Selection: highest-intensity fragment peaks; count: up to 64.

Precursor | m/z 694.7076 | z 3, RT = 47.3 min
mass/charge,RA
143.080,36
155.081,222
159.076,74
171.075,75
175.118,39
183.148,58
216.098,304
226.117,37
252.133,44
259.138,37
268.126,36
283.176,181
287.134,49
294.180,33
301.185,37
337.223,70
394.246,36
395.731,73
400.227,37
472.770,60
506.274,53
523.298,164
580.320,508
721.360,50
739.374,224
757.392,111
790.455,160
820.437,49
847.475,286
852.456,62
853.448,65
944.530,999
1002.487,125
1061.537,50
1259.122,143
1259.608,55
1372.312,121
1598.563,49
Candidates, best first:
1. SAGAPGKDGLNGLPGPIGPPGPR (prob. 0.90)
Mods: none | Elemental formula: C91H148N28O28 | Precursor error: -0.4 ppm | Bonds covered: 9 of 22 | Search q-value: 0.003 | From protein: Collagen alpha-1(I) chain (COL1A1, P02452) | Organism: Homo sapiens | Neutral mass: 2081.101 Da | Cleavage: one end was not made by the enzyme
Peak assignments: y10+ 944.530; y6+ 580.320; b3+ 216.098; y9+ 847.475; PG internal 155.081; PGK internal 283.176; y5+ 523.298; y8+ 790.455; b2+ 159.076; y8++ 395.731; y10++ 472.770; y5-NH3+ 506.274; b4+ 287.134; PGP internal 252.133; y1+ 175.118; GAP internal 226.117; a4+ 259.138

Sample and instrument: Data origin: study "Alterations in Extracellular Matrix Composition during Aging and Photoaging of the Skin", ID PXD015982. This sample is of Homo sapiens origin. Recorded for this sample: material: skin, hip; extract: insoluble ECM fraction (CNBr digest). Proteins were digested with trypsin. Measured on LTQ Orbitrap Velos.